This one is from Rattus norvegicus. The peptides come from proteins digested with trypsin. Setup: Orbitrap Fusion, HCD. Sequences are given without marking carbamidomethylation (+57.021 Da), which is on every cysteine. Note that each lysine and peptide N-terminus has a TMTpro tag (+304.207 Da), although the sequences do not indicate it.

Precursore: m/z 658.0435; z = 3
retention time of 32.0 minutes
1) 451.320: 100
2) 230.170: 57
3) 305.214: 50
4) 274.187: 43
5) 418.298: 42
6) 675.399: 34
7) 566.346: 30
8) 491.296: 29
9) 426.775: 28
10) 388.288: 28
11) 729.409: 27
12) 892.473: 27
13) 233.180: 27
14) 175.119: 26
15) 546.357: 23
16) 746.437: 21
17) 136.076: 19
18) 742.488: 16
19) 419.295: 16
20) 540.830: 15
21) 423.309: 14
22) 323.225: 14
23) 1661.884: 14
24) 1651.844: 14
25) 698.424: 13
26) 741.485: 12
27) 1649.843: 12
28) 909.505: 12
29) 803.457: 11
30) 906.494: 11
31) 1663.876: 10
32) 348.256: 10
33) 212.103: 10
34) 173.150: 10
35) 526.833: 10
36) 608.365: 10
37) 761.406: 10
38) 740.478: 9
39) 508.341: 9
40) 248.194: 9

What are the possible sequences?
KDEVYYDK
How sure: 99%

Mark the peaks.
Imm-Y 136.076, cleaved tag 305.214, b_2²⁺ 426.775, y_1 451.320, b_3²⁺ 491.296, b_4²⁺ 540.830, y_2 566.346, y_3 729.409, b_7²⁺ 761.406, y_4 892.473

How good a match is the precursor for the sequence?
Calculated m/z 658.0451 implies an error of -2.4 ppm.